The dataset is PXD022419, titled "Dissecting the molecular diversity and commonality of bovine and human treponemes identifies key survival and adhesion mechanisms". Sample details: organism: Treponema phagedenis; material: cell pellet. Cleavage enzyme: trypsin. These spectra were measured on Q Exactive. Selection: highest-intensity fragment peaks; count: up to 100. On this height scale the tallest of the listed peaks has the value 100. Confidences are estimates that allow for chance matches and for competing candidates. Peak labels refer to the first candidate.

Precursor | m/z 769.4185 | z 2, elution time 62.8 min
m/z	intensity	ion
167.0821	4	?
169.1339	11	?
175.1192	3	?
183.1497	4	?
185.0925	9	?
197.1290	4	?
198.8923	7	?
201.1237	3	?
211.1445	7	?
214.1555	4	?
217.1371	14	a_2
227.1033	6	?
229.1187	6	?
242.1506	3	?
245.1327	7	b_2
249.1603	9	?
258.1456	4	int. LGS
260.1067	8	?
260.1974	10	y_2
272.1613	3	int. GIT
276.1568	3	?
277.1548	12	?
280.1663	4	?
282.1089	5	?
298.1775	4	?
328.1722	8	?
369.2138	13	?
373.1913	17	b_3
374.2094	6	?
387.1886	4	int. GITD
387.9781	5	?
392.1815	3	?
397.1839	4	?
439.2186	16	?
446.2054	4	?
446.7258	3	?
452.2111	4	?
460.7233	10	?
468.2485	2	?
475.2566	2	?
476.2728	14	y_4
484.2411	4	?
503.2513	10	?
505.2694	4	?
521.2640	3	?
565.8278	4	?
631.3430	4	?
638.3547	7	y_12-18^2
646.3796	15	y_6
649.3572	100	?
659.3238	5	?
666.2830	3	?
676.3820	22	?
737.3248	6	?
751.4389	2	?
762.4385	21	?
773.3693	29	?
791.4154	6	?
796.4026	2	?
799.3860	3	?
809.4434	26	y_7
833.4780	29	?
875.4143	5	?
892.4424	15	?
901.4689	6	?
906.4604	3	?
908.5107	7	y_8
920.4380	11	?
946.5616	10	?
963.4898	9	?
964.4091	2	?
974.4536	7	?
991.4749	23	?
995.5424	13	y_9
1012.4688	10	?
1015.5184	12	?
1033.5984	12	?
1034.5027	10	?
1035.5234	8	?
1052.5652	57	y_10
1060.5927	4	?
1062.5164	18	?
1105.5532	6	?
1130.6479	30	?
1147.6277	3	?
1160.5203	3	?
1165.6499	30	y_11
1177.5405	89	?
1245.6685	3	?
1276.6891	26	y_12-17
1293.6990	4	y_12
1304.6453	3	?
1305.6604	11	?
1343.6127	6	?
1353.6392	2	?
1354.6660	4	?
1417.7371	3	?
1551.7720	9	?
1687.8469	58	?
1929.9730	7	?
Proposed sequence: IMQLGSVYGITDLK
Est. probability: 0.99
Next best: none in contention
Modified residues: none | Formula: C69H116N16O21S | Monoisotopic mass: 1536.8222 Da | Precursor mass error: +0.2 ppm | Share of listed intensity explained: 23% | Bonds covered: 9 of 13 | Neutral mass: 1536.822 Da | Stretches of unproven order: I1-M2, G9-I10, T11-D12, L13-K14
Probable co-eluting peptide: GNRPSFNFAADPSIAIPLYEK, 3+, precursor 769.73. Ions: y_2 276.1568 | b_3 328.1722 | y_3 439.2186 | y_5 649.3572 | b_6 659.3238 | y_6 762.4385 | b_7 773.3693 | y_7 833.4780 | b_8 920.4380 | y_8 946.5616 | b_9 991.4749 | y_9 1033.5984 | b_10 1062.5164 | y_10 1130.6479 | b_11 1177.5405 | y_11 1245.6685